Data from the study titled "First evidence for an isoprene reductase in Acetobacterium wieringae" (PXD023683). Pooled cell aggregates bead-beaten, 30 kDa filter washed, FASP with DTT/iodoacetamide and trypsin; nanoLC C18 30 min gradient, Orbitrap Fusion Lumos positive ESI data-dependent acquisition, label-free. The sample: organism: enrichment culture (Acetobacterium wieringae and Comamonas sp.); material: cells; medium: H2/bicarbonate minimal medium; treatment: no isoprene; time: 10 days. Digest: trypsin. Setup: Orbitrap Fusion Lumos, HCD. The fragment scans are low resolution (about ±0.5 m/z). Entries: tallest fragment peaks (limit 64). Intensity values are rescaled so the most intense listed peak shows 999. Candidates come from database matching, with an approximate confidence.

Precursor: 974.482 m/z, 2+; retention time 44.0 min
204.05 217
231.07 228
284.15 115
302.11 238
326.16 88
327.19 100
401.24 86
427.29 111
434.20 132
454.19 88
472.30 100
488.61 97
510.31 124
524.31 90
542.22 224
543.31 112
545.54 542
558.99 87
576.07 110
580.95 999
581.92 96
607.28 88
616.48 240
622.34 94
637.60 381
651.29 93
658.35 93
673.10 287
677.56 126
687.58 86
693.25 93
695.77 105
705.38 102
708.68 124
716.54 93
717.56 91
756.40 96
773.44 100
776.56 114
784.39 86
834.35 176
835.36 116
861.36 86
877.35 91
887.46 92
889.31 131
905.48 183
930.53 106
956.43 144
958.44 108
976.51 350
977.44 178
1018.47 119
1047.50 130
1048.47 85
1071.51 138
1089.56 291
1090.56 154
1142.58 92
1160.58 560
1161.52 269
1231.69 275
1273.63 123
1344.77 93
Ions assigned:
204.05 y2
434.20 y4
930.53 y10
510.31 b5
889.31 b8
1018.47 b9
1089.56 b10
1160.58 b11
1273.63 b12
1344.77 b13
658.35 y7-17
1071.51 b10-18
1142.58 b11-18
861.36 a8
1090.56 b10 M+1
1161.52 b11 M+1
Sequence: IAPDLTDYEAALAAVTEAN (99%)
PTMs: none
Chemical formula: C85H134N20O32
Observed mass: 1946.949 Da
Order not shown by the fragments: I1-L5, T6-Y8, A14-V15, T16-E17, A18-N19